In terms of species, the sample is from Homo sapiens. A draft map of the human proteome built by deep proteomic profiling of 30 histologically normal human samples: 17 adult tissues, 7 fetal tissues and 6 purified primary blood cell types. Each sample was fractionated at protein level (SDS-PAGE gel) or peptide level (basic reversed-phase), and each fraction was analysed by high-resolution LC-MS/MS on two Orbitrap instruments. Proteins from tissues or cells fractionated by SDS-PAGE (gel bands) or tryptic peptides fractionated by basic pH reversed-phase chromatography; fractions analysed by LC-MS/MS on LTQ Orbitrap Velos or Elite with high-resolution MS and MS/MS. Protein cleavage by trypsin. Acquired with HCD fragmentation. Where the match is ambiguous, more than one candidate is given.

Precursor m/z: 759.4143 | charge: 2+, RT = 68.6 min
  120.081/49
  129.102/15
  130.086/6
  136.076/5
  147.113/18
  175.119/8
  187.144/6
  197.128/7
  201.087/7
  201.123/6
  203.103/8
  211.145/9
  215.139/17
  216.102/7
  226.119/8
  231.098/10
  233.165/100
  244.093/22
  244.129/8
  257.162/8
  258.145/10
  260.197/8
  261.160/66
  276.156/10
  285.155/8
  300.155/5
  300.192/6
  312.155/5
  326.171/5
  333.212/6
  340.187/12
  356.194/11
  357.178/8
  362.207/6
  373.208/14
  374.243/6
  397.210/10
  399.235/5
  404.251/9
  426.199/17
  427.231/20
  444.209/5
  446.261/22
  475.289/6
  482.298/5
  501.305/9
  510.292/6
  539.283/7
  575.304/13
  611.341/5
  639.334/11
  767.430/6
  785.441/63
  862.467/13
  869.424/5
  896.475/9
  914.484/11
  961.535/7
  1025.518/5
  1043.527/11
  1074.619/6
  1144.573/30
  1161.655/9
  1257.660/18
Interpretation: IFLTEQ[+0.9840]PLEGLEK (confidence 99%)
Mods: deamidation on Q6 | Chemical formula: C70H112N14O23 | Bond coverage: 9 of 12 | Species: Homo sapiens | Order not fixed by the main ion series: I1-F2, P7-L8, G10-L11
Interpreted peaks:
  120.081/49 <immonium F>
  129.102/15 <y1-H2O>
  130.086/6 <y1-NH3>
  136.076/5 <unassigned>
  147.113/18 <y1>
  175.119/8 <unassigned>
  187.144/6 <LT-CO internal>
  197.128/7 <LT-H2O internal>
  201.087/7 <unassigned>
  201.123/6 <unassigned>
  203.103/8 <TE-CO internal>
  211.145/9 <PL internal>
  215.139/17 <LT internal>
  216.102/7 <unassigned>
  226.119/8 <unassigned>
  231.098/10 <TE internal>
  233.165/100 <a2>
  244.093/22 <unassigned>
  244.129/8 <unassigned>
  257.162/8 <unassigned>
  258.145/10 <y2-H2O>
  260.197/8 <unassigned>
  261.160/66 <b2>
  276.156/10 <y2>
  285.155/8 <unassigned>
  300.155/5 <LEG internal>
  300.192/6 <unassigned>
  312.155/5 <unassigned>
  326.171/5 <unassigned>
  333.212/6 <unassigned>
  340.187/12 <Q[+0.9840]PL internal>
  356.194/11 <unassigned>
  357.178/8 <unassigned>
  362.207/6 <FLT internal>
  373.208/14 <unassigned>
  374.243/6 <b3>
  397.210/10 <PLEG internal>
  399.235/5 <unassigned>
  404.251/9 <unassigned>
  426.199/17 <unassigned>
  427.231/20 <unassigned>
  444.209/5 <unassigned>
  446.261/22 <y4>
  475.289/6 <b4>
  482.298/5 <unassigned>
  501.305/9 <unassigned>
  510.292/6 <PLEGL internal>
  539.283/7 <unassigned>
  575.304/13 <y5>
  611.341/5 <unassigned>
  639.334/11 <PLEGLE internal>
  767.430/6 <y7-H2O>
  785.441/63 <y7>
  862.467/13 <unassigned>
  869.424/5 <unassigned>
  896.475/9 <y8-H2O>
  914.484/11 <y8>
  961.535/7 <unassigned>
  1025.518/5 <y9-H2O>
  1043.527/11 <y9>
  1074.619/6 <unassigned>
  1144.573/30 <y10>
  1161.655/9 <unassigned>
  1257.660/18 <y11>